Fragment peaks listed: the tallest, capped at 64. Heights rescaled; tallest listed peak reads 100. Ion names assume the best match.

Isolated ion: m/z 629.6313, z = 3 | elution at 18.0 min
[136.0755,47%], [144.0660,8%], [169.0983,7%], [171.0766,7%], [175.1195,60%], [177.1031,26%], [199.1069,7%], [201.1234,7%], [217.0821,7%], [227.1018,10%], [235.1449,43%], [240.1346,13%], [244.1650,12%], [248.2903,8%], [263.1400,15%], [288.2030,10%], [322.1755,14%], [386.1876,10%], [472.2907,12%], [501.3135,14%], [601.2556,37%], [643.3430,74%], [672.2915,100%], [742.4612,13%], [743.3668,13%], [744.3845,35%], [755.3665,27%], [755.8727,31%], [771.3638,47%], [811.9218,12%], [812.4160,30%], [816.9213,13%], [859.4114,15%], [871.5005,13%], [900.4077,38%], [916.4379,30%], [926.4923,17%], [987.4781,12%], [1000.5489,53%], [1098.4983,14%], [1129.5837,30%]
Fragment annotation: 175.12 is y1+; 199.11 is internal TP; 217.08 is internal DT; 227.10 is internal PE; 288.20 is y2+; 322.18 is y5++; 386.19 is b7++; 601.26 is b5+; 643.34 is y5+; 672.29 is b6+; 743.37 is a7+; 744.38 is y6+; 771.36 is b7+; 859.41 is y7+; 900.41 is b8+; 916.44 is y8+; 987.48 is y9+; 1098.50 is y10-H2O+
Interpretation: REEGEAVEAGDTPEELR
Conf.: 0.99
Runners-up: none
Mods: none
Elemental formula: C76H123N23O33
Theoretical neutral mass: 1885.8654 Da
Precursor error: +3.6 ppm
Intensity explained: 54%
Bond coverage: 10 of 16
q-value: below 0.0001
Measured neutral mass: 1885.872 Da

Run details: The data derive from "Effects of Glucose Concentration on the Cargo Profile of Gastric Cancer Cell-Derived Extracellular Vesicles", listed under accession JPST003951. Sample source (organism): Mus musculus. EVs isolated from conditioned media of GAN-KP cells; proteins analysed by LC-MS/MS on a Q Exactive and searched against SwissProt Mus musculus. Conditions of this sample: strain: GAN-KP gastric cancer cells; material: extracellular vesicles from conditioned medium. Enzyme used for proteolysis: trypsin. The data come from Q Exactive.